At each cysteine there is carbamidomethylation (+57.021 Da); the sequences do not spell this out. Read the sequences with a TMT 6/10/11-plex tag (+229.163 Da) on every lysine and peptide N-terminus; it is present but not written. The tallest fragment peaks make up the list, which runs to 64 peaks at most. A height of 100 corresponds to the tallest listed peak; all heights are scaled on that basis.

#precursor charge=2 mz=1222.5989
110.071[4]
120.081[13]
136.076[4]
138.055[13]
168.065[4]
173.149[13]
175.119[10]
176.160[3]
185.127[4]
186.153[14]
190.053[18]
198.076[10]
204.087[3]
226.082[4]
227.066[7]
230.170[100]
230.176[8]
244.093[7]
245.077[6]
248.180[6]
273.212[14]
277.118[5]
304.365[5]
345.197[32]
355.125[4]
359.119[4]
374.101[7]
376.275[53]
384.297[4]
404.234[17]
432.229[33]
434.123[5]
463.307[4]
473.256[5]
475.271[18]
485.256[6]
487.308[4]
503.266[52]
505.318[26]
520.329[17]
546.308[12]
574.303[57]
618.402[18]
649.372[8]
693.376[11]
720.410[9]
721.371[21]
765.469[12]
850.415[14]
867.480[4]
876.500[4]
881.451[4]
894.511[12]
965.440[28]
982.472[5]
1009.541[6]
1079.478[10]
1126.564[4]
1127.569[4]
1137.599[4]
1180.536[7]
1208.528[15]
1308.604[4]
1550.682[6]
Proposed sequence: DSAAFEDNEVQDEFLEK, 99%
Calculated mass: 2443.1797 Da
Backbone bonds with an ion: 16 of 16
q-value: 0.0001
Protein match: Tyrosine-protein kinase BAZ1B (BAZ1B, Q9UIG0)
Observed mass: 2443.183 Da
Order not shown by the fragments: none
Assignments:
110.071[4] = ?
120.081[13] = immonium F
136.076[4] = ?
138.055[13] = ?
168.065[4] = ?
173.149[13] = ?
175.119[10] = ?
176.160[3] = ?
185.127[4] = ?
186.153[14] = ?
190.053[18] = ?
198.076[10] = ?
204.087[3] = ?
226.082[4] = int NE-H2O
227.066[7] = int ED-H2O
230.170[100] = intact tag
230.176[8] = ?
244.093[7] = int NE
245.077[6] = int ED
248.180[6] = ?
273.212[14] = ?
277.118[5] = int FE
304.365[5] = ?
345.197[32] = b_1
355.125[4] = ?
359.119[4] = int EDN
374.101[7] = ?
376.275[53] = y_1
384.297[4] = ?
404.234[17] = a_2
432.229[33] = b_2
434.123[5] = ?
463.307[4] = ?
473.256[5] = ?
475.271[18] = a_3
485.256[6] = b_3-H2O
487.308[4] = y_2-H2O
503.266[52] = b_3
505.318[26] = y_2
520.329[17] = ?
546.308[12] = a_4
574.303[57] = b_4
618.402[18] = y_3
649.372[8] = ?
693.376[11] = a_5
720.410[9] = ?
721.371[21] = b_5
765.469[12] = y_4
850.415[14] = b_6
867.480[4] = ?
876.500[4] = y_5-H2O
881.451[4] = ?
894.511[12] = y_5
965.440[28] = b_7
982.472[5] = ?
1009.541[6] = y_6
1079.478[10] = b_8
1126.564[4] = ?
1127.569[4] = ?
1137.599[4] = y_7
1180.536[7] = a_9
1208.528[15] = b_9
1308.604[4] = ?
1550.682[6] = b_12

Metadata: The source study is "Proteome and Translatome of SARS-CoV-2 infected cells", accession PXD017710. Source organism: Homo sapiens. Experimental condition: run type: fraction series; material: cells; fraction: 1. Digestion protease: trypsin. The mass spectrometer used was Q Exactive HF, with HCD as the fragmentation method.